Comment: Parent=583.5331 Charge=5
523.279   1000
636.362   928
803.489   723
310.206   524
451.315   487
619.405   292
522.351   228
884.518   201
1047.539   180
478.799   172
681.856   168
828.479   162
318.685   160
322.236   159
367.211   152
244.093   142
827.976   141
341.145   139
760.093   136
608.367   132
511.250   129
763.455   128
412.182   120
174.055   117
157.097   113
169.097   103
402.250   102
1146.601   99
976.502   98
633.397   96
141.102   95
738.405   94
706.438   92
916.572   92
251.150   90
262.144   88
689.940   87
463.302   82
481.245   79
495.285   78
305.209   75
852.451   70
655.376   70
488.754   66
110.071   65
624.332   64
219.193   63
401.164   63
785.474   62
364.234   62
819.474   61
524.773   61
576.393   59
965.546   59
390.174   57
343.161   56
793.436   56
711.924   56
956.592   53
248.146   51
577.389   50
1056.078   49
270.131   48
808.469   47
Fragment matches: 451.315 is y1 +K(itraq8); 522.351 is y2 +A; 619.405 is y3 +P; 310.206 is y3++; 706.438 is y4 +S; 803.489 is y5 +P; 402.250 is y5++; 916.572 is y6 +L; 633.397 is y9++ +VLH; 689.940 is y10++ +I; 763.455 is y11++ +M(ox); 827.976 is y12++ +E; 884.518 is y13++ +L; 760.093 is y19+++; 523.279 is b1 +(itraq8)-W(diox); 636.362 is b2 +L; 976.502 is b6; 1047.539 is b7 +A; 1146.601 is b8 +V; 1056.078 is b16++; 785.474 is y5-H2O; 495.285 is a1; 608.367 is a2; 141.102 is internal PA-CO; 169.097 is internal PA; 244.093 is internal AGD; 251.150 is internal LH; 341.145 is internal PAGD; 343.161 is internal GDAV; 364.234 is internal LHL; 412.182 is internal PAGDA; 463.302 is internal IVLH; 511.250 is internal PAGDAV; 110.071 is imm(H); 305.209 is whole tag; 828.479 is y12++ isotope
Possible identities:
* (itraq8)-W(diox)LPAGDAVLEM(ox)IVLHLPSPAK(itraq8), 90%
Modified residues: an iTRAQ 8-plex tag on the N-terminus, dioxidation on W1, oxidation on M11 and an iTRAQ 8-plex tag on K21
Molecular formula: C120[13C]14H217N31[15N]2O36S
Calculated monoisotopic mass: 2912.6295 Da
Precursor mass error: -0.1 ppm
Share of listed intensity explained: 76%
Protein's organism: Phaeodactylum tricornutum
Order taken from the database: P3-D6, V13-H15

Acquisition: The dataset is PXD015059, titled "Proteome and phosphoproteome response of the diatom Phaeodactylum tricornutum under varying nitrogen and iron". The biological material was derived from Phaeodactylum tricornutum. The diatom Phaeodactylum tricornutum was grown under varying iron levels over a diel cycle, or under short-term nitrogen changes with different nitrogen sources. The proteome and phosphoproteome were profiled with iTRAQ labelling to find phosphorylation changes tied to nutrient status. Sample details: material: cells. Digestion was done with trypsin. Measured on LTQ Orbitrap Velos.